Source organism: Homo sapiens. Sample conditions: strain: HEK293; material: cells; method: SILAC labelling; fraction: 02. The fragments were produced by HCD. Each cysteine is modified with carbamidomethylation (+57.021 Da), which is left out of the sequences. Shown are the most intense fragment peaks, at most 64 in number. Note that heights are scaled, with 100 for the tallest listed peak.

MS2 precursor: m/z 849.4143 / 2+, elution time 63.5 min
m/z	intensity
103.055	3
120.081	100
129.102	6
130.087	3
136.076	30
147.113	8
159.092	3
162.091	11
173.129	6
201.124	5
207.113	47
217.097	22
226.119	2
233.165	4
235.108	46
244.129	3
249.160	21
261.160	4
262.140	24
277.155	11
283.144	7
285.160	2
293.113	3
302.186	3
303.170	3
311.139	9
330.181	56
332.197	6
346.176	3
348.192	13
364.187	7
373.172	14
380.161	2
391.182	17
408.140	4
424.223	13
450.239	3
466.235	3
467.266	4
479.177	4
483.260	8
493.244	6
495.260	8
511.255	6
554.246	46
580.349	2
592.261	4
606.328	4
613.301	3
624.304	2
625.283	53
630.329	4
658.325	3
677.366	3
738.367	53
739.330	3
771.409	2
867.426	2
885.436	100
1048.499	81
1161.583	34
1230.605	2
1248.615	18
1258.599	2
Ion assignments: 147.113 = y1 +K | 262.140 = y2 +D | 391.182 = y3 +E | 554.246 = y4 +Y | 625.283 = y5 +A | 738.367 = y6 +L | 885.436 = y7 +F | 1048.499 = y8 +Y | 1161.583 = y9 +L | 1248.615 = y10 +S | 129.102 = y1-H2O | 130.087 = y1-NH3 | 244.129 = y2-H2O | 373.172 = y3-H2O | 867.426 = y7-H2O | 1230.605 = y10-H2O | 173.129 = SL-CO internal | 201.124 = SL internal | 207.113 = FS-CO internal | 217.097 = FS-H2O internal | 233.165 = FL-CO internal | 235.108 = FS internal | 249.160 = LY-CO internal | 261.160 = FL internal | 277.155 = LY internal | 283.144 = YF-CO internal | 293.113 = YE internal | 311.139 = YF internal | 330.181 = FSL-H2O internal | 332.197 = FLA internal | 346.176 = SLY-H2O internal | 348.192 = FSL internal | 364.187 = SLY internal | 408.140 = YED internal | 424.223 = LYF internal | 479.177 = AYED internal | 495.260 = YFLA internal | 511.255 = FSLY internal | 120.081 = F immonium | 136.076 = Y immonium
Interpretation: [Carbamyl]-MKFSLYFLAYEDK
Confidence in the match: 80%
Runners-up: MK[Carbamyl]FSLYFLAYEDK, probability 15%
The doubt is over which residue is modified.
Organism: Homo sapiens